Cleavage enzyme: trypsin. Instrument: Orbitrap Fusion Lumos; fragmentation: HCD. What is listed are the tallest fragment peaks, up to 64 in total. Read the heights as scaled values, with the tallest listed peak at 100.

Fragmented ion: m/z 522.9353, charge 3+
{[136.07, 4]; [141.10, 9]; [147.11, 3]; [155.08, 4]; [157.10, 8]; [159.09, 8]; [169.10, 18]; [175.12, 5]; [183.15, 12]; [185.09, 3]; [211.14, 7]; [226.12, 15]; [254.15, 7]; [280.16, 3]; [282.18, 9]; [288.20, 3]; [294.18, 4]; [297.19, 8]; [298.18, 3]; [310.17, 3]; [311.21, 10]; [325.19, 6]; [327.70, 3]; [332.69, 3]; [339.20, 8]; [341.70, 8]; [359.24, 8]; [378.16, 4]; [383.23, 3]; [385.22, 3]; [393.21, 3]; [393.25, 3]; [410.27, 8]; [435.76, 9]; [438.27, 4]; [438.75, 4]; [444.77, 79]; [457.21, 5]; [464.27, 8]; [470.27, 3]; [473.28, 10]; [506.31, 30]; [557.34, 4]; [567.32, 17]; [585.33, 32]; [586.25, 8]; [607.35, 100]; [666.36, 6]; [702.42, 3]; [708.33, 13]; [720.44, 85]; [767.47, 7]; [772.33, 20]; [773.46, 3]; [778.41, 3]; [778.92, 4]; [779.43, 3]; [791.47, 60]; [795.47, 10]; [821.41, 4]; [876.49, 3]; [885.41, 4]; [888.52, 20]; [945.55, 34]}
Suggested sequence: LRDLSPLWEM(ox)YK
Reliability: 0.99
Modifications: oxidation on M10
Formula: C72H111N17O20S
Explained intensity: 20%
Bonds covered: 8 of 11
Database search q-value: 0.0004
Stretches of unproven order: L1-D3, L4-S5
Ions assigned: 136.07 = imm Y; 147.11 = y1; 159.09 = imm W; 310.17 = y2; 332.69 = b6-H2O++; 341.70 = b6++; 378.16 = y5-NH3++; 385.22 = b3; 393.21 = y3-CH4SO; 457.21 = y3; 557.34 = a5; 567.32 = b5-H2O; 585.33 = b5; 586.25 = y4; 708.33 = y5-CH4SO; 767.47 = a7; 772.33 = y5; 795.47 = b7; 821.41 = y6-CH4SO; 885.41 = y6